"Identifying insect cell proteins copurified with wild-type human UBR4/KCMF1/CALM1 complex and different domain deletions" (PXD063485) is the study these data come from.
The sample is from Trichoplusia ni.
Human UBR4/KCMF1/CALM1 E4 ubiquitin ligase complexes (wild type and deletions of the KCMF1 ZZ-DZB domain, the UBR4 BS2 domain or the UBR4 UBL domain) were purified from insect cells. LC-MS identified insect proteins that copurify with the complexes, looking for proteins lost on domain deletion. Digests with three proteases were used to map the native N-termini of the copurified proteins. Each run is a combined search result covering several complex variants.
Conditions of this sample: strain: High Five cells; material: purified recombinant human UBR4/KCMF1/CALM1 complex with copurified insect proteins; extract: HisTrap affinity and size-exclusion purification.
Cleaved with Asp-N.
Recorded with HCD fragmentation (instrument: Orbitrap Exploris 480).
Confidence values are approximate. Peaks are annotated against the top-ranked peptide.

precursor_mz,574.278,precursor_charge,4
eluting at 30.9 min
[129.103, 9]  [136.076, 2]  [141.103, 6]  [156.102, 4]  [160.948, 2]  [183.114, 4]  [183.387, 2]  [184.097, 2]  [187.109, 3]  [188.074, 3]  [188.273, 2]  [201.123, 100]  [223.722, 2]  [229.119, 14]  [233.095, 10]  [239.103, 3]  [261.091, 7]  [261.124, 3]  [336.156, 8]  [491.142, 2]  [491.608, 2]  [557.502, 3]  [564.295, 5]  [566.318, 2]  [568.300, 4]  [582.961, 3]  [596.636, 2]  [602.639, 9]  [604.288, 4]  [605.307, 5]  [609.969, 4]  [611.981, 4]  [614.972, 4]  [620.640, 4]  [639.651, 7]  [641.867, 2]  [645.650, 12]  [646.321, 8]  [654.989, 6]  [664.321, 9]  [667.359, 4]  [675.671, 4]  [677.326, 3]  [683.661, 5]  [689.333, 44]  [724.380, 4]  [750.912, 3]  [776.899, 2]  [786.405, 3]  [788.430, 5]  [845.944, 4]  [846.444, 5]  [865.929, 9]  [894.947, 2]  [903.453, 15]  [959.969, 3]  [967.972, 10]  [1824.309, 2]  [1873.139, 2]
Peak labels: imm(Y) (136.076) | a2 (201.123) | b2 (229.119) | internal-ME-CO (233.095) | y2 (239.103) | internal-ME (261.091) | internal-PY (261.124) | y3 (336.156) | internal-MEDD (491.142) | y14+++ (564.295) | y15+++ (602.639) | y16+++ (645.650) | y11++ (667.359) | y17+++ (689.333) | y12++ (724.380) | y13++ (788.430) | y14++ (845.944) | y14++ M+1 (846.444) | y15-NH3++ (894.947) | y15++ (903.453) | y16++ (967.972)
Matches:
1. DIMEDDKNAKRPKKEC[+57.0215]PYG [99%]
Elemental formula: C96H156N28O33S2
Theoretical neutral mass: 2293.0831 Da
Matched intensity: 64%
Protein match: Probable tyrosyl-DNA phosphodiesterase (LOC113492318, A0A7E5VBB3)
Measured neutral mass: 2293.083 Da
Order not shown by the fragments: D1-I2, A9-C16, Y18-G19